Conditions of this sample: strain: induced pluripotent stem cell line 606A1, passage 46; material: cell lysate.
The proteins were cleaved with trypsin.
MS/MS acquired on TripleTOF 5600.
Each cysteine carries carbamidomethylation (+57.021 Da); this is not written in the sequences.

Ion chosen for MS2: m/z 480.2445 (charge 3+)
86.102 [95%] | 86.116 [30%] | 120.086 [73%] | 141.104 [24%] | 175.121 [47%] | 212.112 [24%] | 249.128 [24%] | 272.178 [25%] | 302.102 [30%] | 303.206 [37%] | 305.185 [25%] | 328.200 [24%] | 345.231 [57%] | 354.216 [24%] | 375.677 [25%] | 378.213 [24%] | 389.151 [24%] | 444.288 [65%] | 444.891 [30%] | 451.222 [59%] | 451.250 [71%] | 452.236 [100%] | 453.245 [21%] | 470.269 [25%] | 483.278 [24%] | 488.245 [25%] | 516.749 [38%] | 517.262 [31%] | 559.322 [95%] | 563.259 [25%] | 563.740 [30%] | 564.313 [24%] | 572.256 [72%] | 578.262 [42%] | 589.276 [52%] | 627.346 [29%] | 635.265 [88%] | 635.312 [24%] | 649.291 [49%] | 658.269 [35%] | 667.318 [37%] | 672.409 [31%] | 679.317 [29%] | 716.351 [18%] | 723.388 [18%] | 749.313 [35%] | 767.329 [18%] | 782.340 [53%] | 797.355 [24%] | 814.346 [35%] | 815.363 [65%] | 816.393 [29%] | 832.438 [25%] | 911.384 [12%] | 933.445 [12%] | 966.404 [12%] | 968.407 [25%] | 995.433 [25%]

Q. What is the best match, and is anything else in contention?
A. QTLYTCLDVGLR
Conf.: 0.99

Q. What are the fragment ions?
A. 175.121 (y1) | 328.200 (y3-NH3) | 345.231 (y3) | 444.288 (y4) | 488.245 (b4-H2O) | 559.322 (y5) | 672.409 (y6) | 767.329 (b6) | 832.438 (y7) | 995.433 (b8)

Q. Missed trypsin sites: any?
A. Zero.

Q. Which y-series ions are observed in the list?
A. y1, y3, y4, y5, y6 and y7.